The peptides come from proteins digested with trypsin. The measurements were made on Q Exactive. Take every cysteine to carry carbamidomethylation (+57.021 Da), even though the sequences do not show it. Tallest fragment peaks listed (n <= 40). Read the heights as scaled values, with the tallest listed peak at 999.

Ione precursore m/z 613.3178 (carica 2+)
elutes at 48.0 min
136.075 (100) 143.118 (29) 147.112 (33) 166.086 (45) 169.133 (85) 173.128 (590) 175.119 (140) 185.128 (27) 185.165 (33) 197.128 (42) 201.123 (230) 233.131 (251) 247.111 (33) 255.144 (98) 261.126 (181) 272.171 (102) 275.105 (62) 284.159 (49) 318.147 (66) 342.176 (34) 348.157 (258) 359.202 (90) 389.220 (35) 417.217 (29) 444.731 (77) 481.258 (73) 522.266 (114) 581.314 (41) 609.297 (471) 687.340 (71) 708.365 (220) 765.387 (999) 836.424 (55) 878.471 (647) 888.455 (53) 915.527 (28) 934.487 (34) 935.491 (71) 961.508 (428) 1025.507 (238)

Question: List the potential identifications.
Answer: TVM(ox)LGVSYSPR, probability 99%

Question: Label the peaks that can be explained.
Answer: {"136.075": "immonium Y", "173.128": "a2", "175.119": "y1", "201.123": "b2", "233.131": "internal M(ox)L-CO", "247.111": "internal VM(ox)", "255.144": "y2-NH3", "261.126": "internal M(ox)L", "272.171": "y2", "284.159": "b3-CH4SO", "318.147": "internal M(ox)LG", "342.176": "y3-NH3", "348.157": "b3", "359.202": "y3", "417.217": "internal VM(ox)LG", "522.266": "y4", "581.314": "parent-CH4SO++", "609.297": "y5", "708.365": "y6", "765.387": "y7", "878.471": "y8", "961.508": "y9-CH4SO", "1025.507": "y9"}

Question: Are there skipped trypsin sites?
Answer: Missed cleavages: none.

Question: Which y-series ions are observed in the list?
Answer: y1, y2, y3, y4, y5, y6, y7, y8 and y9.